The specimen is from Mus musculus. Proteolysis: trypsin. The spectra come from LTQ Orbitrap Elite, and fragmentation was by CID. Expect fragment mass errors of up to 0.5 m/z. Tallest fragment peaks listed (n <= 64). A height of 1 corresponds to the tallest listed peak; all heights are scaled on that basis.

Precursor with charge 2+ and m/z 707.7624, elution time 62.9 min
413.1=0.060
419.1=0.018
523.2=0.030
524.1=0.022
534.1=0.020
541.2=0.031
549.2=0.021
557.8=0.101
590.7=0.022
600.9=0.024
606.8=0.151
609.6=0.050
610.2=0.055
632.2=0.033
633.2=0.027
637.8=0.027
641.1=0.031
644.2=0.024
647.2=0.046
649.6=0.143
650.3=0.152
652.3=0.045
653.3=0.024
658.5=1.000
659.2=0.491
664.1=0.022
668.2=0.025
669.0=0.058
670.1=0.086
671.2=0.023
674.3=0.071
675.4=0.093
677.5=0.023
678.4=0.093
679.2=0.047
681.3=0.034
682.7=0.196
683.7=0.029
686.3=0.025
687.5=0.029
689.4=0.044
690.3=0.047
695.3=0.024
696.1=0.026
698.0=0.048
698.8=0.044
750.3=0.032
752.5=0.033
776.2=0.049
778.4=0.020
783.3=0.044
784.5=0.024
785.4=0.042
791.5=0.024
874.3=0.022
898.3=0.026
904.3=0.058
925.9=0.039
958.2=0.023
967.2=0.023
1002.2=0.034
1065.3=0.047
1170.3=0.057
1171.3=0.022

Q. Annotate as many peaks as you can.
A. y3 +S(ph)VK (413.1) | y4 +Q (541.2) | y5 +E (670.1) | y6 +L (783.3) | y7 +D (898.3) | y8 +S(ph) (1065.3) | y9++ +F (606.8) | b5 (632.2) | b7 +LE (874.3) | b8 +Q (1002.2) | y4-H2O (523.2) | y5-H2O (652.3) | y8-H3PO4 (967.2) | y9-H3PO4++ (557.8) | b4-H3PO4 (419.1) | b5-H3PO4 (534.1) | b6-H3PO4 (647.2) | b7-H3PO4 (776.2) | b8-H3PO4 (904.3) | b10-H3PO4 (1170.3) | precursor-H3PO4++ (658.5) | y5 isotope (671.2) | y6 isotope (784.5) | b10-H3PO4 isotope (1171.3)

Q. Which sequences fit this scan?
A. SDFS(ph)DLEQS(ph)VK (99%)

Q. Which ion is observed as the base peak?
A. The peak at m/z 658.5 belongs to precursor-H3PO4++, i.e. the whole peptide after loss of phosphoric acid.

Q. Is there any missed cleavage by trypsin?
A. Missed sites: 0.

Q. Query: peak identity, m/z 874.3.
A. Assignment for m/z 874.3: b7, i.e. the first 7 residues (SDFSDLE), charge 1+.

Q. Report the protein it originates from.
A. Semaphorin-4D (Sema4d, O09126), residues 779 to 789.